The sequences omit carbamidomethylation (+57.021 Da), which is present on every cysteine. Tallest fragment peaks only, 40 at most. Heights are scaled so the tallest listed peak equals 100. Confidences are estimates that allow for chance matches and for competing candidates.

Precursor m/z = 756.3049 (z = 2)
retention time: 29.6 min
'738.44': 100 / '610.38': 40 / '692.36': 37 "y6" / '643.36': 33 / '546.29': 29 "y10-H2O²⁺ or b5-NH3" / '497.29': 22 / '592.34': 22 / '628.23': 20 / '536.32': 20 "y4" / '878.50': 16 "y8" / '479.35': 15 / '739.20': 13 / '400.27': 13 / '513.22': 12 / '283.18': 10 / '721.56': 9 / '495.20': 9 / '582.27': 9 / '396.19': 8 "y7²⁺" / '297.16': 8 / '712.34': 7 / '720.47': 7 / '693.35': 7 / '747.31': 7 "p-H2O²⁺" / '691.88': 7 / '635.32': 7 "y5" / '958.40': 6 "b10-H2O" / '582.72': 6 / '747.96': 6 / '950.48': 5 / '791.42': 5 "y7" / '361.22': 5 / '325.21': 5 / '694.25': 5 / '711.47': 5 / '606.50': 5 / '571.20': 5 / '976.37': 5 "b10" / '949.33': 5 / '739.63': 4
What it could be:
#1 TGDECASVGVNCDK (confidence 90%)
Modified residues: only the fixed ones | Formula: C57H94N18O26S2 | Monoisotopic mass: 1510.6028 Da | Share of listed intensity explained: 25% | Backbone bonds with an ion: 5 of 13 | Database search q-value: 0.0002 | Source protein: Glycosyl hydrolase family 13 catalytic domain-containing protein (AB1Y20_019175, A0AB34JTC7) | Location: 428-441 | Stretches of unproven order: T1-A6, N11-K14

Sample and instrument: The sample material stems from Prymnesium parvum. Sample details: strain: 12B1; material: lyophilized cell pellet; extract: tryptic peptides (urea/SDS lysate). Protein cleavage by trypsin. Spectra were acquired by CID fragmentation; the instrument was Orbitrap Fusion. Fragments were measured at unit resolution, so match them within 0.5 m/z.